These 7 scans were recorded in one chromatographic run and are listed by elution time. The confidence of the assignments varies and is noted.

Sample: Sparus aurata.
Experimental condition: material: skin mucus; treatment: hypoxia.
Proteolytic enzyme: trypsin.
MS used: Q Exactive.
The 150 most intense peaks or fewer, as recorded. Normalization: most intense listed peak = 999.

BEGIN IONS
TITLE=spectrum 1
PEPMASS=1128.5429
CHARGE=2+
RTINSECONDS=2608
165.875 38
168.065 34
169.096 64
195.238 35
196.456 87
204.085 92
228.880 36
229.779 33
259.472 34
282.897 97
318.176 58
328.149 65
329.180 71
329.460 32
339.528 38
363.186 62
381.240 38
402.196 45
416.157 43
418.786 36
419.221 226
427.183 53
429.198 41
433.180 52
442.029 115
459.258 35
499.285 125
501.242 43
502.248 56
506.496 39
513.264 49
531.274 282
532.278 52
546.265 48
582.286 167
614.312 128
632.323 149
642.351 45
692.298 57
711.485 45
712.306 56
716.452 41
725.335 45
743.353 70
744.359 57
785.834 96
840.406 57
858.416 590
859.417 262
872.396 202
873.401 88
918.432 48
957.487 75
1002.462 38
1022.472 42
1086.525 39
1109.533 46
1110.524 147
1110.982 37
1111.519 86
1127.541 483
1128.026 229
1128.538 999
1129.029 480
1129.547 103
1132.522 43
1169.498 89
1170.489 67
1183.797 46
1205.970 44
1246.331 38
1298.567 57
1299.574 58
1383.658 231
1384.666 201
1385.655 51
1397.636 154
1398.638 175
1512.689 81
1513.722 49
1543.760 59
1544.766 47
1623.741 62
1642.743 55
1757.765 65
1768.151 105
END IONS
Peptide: KAEAVDEEPAEEVPETPASEK picked at isotope +1
Confidence: probable
Molecular formula: C95H151N23O40
Share of listed intensity explained: 43%
Backbone bonds with an ion: 11 of 20
Interpreted peaks: 858.416 -> y8, 531.274 -> y5, 859.417 -> y8 isotope, 1383.658 -> y13, 1128.026 -> p(2+), 872.396 -> b8, 1384.666 -> y13 isotope, 1398.638 -> b13 isotope, 1397.636 -> b13, 632.323 -> y6, 614.312 -> b6, 499.285 -> b5, 873.401 -> b8 isotope, 1512.689 -> y14, 957.487 -> y9, 329.180 -> b3, 743.353 -> b7, 328.149 -> int PET, 169.096 -> int PA, 363.186 -> y3, 1623.741 -> b15, 1299.574 -> b12 isotope, 1298.567 -> b12, 744.359 -> b7 isotope, 840.406 -> y8-18, 427.183 -> int EEPA, 532.278 -> y5 isotope, 513.264 -> y5-18, 1022.472 -> b10-18, 429.198 -> int AEEV, 1086.525 -> y10

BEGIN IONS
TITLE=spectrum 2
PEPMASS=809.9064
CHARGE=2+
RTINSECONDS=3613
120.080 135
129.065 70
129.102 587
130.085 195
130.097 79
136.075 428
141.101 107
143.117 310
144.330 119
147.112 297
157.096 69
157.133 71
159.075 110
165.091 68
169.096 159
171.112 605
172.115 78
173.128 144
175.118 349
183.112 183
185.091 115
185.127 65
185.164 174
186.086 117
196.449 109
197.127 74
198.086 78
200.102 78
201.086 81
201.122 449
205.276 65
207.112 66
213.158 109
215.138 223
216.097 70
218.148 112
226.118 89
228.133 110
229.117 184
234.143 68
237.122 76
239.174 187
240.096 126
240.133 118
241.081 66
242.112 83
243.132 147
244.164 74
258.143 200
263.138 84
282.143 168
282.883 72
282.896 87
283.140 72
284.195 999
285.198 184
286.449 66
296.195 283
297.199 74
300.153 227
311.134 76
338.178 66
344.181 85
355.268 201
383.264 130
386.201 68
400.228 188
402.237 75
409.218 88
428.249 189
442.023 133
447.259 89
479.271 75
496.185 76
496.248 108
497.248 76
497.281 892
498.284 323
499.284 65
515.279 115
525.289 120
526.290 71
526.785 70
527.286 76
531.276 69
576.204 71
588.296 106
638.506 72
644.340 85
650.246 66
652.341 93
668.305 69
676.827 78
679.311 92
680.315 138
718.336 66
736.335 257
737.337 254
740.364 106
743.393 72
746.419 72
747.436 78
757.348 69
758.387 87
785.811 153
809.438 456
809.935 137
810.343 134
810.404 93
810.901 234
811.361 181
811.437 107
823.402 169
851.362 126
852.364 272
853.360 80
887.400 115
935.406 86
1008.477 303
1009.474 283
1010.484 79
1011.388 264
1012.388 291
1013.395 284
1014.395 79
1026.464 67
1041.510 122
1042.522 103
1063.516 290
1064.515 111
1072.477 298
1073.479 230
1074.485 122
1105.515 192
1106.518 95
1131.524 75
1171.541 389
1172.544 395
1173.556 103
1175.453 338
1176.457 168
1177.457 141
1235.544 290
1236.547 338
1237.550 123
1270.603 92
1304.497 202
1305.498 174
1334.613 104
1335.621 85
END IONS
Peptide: unknown

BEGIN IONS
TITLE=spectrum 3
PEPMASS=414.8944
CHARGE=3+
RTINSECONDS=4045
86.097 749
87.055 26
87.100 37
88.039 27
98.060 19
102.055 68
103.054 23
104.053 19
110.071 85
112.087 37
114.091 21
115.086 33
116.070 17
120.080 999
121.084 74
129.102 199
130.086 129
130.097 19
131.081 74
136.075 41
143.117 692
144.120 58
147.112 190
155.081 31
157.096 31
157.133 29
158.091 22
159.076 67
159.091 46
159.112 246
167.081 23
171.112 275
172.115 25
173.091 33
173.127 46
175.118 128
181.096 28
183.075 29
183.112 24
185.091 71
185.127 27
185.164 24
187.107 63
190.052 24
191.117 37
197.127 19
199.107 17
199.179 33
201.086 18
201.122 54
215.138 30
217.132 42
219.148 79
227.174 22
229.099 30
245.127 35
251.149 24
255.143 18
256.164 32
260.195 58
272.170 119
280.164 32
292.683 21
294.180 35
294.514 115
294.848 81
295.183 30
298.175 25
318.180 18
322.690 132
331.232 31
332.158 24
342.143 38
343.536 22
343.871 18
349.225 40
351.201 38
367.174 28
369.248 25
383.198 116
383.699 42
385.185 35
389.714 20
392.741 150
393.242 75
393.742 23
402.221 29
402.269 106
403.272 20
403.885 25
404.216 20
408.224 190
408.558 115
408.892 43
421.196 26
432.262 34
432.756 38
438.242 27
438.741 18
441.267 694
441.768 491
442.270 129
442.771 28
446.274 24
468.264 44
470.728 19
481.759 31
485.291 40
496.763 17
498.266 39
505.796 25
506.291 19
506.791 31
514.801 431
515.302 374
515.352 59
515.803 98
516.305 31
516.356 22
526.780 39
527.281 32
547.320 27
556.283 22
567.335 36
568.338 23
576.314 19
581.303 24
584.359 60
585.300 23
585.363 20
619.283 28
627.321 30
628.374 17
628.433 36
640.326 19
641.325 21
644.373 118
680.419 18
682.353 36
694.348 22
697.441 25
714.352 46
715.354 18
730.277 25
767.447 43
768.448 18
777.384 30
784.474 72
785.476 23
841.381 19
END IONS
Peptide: none found

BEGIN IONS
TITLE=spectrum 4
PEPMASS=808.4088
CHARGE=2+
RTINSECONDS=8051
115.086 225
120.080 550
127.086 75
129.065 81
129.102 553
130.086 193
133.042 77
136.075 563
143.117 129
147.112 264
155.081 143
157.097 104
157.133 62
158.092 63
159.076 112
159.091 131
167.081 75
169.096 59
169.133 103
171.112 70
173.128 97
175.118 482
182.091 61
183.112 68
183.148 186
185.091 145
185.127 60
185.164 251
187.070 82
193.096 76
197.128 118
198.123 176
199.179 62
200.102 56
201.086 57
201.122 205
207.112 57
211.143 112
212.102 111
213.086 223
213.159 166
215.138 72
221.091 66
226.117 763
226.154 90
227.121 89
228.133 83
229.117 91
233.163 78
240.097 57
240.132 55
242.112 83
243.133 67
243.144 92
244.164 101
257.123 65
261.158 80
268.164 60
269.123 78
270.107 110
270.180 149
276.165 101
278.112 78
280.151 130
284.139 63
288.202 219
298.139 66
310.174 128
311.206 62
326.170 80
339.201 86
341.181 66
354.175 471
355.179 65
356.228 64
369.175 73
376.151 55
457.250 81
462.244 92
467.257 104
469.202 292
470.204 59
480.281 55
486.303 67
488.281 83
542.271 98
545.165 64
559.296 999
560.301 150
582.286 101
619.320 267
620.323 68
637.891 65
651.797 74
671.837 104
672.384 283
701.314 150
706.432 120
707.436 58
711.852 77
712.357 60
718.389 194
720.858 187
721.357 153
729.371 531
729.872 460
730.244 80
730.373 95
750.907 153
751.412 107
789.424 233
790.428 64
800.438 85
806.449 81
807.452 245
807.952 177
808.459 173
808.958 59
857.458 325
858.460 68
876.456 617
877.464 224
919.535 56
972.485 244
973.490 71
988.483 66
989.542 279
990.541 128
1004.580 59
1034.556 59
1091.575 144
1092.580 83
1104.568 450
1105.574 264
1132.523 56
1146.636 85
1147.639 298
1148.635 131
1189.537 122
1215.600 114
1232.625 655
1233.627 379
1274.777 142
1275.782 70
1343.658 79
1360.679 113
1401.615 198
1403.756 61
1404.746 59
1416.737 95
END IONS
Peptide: unassigned

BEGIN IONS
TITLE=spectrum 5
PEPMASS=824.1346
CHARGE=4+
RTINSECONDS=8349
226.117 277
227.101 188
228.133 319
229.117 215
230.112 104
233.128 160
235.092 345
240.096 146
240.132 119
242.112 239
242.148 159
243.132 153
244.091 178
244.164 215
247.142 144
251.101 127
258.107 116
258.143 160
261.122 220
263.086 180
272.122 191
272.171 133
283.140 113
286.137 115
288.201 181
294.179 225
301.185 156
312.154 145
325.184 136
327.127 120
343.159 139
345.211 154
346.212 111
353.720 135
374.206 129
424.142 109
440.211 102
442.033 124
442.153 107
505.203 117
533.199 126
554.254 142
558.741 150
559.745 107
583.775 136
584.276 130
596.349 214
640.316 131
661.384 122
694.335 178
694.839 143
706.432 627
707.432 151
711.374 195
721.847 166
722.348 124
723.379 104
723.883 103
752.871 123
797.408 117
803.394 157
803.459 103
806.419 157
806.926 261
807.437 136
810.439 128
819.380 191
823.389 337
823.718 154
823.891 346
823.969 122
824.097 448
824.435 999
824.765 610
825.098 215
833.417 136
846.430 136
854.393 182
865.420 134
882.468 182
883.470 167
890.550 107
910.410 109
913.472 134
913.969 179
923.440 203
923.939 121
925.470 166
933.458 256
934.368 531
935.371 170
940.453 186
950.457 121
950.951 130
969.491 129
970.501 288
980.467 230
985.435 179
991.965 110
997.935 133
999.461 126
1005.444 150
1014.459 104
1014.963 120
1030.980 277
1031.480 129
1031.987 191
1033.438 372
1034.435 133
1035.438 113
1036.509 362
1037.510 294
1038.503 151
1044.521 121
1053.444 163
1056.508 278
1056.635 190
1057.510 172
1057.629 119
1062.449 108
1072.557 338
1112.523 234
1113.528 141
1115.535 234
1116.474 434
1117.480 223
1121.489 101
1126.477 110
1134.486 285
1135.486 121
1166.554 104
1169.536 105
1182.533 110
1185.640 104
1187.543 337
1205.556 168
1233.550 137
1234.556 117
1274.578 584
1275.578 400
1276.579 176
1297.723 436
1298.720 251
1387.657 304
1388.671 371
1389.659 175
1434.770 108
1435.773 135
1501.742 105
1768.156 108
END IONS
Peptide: MMVDRDGEVTVTNDGATILSMMDVDHQIAK picked at isotope +1
Confidence: probable
Molecular formula: C135H226N38O49S4
Share of listed intensity explained: 28%
Backbone bonds with an ion: 14 of 29
Interpreted peaks: 1274.578 -> y11, 934.368 -> b8, 1116.474 -> b10-18, 1275.578 -> y11 isotope, 1033.438 -> b9, 1388.671 -> y12 isotope, 235.092 -> a2, 1187.543 -> y10, 1387.657 -> y12, 1134.486 -> b10, 1056.508 -> y9, 1117.480 -> b10-18 isotope, 596.349 -> y5, 711.374 -> y6, 819.380 -> p-18(4+), 263.086 -> b2, 694.335 -> y12(2+), 244.091 -> int DGA, 1276.579 -> y11 2nd isotope, 1057.510 -> y9 isotope, 935.371 -> b8 isotope, 1205.556 -> a11, 925.470 -> y8, 1005.444 -> a9, 558.741 -> b10-18(2+), 694.839 -> y12(2+) isotope, 1233.550 -> b11, 865.420 -> y16(2+), 1034.435 -> b9 isotope, 810.439 -> y7, 1135.486 -> b10 isotope, 1234.556 -> b11 isotope, 286.137 -> int GEV, 1035.438 -> b9 2nd isotope, 1169.536 -> y10-18, 230.112 -> int GAT

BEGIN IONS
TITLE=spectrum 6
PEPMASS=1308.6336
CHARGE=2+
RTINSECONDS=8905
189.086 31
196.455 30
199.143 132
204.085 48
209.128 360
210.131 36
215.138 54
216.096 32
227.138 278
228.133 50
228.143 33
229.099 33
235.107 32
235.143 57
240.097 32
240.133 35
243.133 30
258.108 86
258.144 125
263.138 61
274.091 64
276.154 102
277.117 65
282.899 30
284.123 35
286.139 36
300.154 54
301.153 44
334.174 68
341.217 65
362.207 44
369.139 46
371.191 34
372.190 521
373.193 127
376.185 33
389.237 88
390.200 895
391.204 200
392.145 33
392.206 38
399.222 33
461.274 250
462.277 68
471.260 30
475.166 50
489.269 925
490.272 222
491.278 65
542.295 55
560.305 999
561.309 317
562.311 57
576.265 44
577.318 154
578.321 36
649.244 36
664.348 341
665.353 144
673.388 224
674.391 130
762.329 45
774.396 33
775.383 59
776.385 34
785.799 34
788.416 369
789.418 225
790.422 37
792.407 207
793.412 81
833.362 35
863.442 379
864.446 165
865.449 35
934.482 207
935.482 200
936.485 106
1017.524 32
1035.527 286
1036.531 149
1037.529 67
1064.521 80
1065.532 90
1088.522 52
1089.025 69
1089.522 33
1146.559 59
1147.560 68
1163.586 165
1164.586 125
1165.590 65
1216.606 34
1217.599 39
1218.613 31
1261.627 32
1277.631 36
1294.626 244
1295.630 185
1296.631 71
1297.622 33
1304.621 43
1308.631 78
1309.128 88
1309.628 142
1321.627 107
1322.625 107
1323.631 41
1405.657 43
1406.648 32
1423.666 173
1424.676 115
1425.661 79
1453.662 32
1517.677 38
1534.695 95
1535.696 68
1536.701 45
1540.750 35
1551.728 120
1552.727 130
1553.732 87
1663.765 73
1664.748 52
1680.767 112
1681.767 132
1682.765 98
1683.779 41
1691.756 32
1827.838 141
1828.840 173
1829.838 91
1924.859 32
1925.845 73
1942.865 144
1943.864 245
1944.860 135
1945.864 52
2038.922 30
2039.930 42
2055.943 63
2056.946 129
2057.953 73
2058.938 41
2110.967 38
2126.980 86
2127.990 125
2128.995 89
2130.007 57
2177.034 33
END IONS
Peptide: unassigned

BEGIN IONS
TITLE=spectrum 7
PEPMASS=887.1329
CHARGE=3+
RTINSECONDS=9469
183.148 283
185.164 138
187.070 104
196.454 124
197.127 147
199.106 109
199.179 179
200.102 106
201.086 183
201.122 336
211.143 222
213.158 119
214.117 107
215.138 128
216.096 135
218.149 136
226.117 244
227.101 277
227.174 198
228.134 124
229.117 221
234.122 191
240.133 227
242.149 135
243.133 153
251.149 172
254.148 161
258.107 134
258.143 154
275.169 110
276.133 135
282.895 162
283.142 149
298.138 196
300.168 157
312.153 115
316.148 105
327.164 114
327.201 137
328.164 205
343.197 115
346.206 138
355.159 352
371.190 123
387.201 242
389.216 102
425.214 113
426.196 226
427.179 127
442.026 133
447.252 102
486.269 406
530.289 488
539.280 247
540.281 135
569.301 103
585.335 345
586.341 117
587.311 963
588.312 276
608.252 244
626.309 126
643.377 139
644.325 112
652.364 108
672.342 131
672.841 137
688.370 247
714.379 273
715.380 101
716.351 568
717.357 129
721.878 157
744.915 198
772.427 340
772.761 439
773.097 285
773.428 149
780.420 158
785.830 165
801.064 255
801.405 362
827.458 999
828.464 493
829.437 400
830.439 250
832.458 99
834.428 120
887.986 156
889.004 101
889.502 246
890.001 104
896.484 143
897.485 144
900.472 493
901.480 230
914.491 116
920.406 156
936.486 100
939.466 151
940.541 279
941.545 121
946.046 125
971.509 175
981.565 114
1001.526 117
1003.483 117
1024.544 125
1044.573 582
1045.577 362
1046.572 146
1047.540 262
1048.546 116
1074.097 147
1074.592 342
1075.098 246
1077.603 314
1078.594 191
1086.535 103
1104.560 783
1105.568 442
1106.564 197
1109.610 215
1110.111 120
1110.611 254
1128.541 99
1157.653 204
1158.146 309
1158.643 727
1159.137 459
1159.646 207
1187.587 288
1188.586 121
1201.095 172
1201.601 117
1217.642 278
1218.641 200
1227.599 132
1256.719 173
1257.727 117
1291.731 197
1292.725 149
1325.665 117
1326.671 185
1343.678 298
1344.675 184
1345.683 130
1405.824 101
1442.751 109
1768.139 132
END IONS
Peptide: unknown